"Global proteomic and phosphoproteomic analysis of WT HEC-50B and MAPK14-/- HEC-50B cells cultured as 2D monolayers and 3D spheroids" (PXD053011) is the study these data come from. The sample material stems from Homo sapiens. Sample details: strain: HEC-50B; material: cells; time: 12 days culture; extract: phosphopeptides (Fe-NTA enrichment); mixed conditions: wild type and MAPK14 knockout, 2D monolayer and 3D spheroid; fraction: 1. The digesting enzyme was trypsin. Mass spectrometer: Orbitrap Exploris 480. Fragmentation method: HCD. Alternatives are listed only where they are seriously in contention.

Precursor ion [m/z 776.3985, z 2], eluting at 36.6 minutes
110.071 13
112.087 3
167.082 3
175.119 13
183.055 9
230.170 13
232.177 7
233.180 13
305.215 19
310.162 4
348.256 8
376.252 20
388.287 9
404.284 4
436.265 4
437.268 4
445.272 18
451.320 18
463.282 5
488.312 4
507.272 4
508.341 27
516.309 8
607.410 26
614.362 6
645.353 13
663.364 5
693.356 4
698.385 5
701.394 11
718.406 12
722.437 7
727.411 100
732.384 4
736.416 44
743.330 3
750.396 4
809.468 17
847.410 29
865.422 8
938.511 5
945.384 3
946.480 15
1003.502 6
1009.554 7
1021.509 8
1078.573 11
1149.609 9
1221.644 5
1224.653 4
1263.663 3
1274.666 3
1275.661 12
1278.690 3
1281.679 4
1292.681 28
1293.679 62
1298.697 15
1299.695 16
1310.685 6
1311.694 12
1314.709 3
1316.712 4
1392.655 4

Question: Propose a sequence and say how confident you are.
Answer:
- [TMTpro]-AS[Phospho]AESDVGK[TMTpro] (confidence 99%)

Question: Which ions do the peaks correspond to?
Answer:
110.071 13 n/a
112.087 3 n/a
167.082 3 n/a
175.119 13 n/a
183.055 9 n/a
230.170 13 n/a
232.177 7 n/a
233.180 13 n/a
305.215 19 intact tag
310.162 4 n/a
348.256 8 a1
376.252 20 b1
388.287 9 n/a
404.284 4 n/a
436.265 4 n/a
437.268 4 n/a
445.272 18 b2-H3PO4
451.320 18 y1
463.282 5 n/a
488.312 4 n/a
507.272 4 n/a
508.341 27 y2
516.309 8 b3-H3PO4
607.410 26 y3
614.362 6 n/a
645.353 13 b4-H3PO4
663.364 5 n/a
693.356 4 n/a
698.385 5 n/a
701.394 11 n/a
718.406 12 n/a
722.437 7 y4
727.411 100 precursor-H3PO4^2+
732.384 4 b5-H3PO4
736.416 44 n/a
743.330 3 b4
750.396 4 n/a
809.468 17 y5
847.410 29 b6-H3PO4
865.422 8 n/a
938.511 5 y6
945.384 3 b6
946.480 15 b7-H3PO4
1003.502 6 b8-H3PO4
1009.554 7 y7
1021.509 8 n/a
1078.573 11 y8-H3PO4
1149.609 9 n/a
1221.644 5 n/a
1224.653 4 n/a
1263.663 3 n/a
1274.666 3 n/a
1275.661 12 n/a
1278.690 3 n/a
1281.679 4 n/a
1292.681 28 n/a
1293.679 62 n/a
1298.697 15 n/a
1299.695 16 n/a
1310.685 6 n/a
1311.694 12 n/a
1314.709 3 n/a
1316.712 4 n/a
1392.655 4 n/a

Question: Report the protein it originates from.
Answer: Protein ITPRID2 (ITPRID2, P28290), residues 640 to 648.

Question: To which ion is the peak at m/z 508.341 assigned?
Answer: Assignment for m/z 508.341: y2, i.e. the last 2 residues (GK), charge 1+.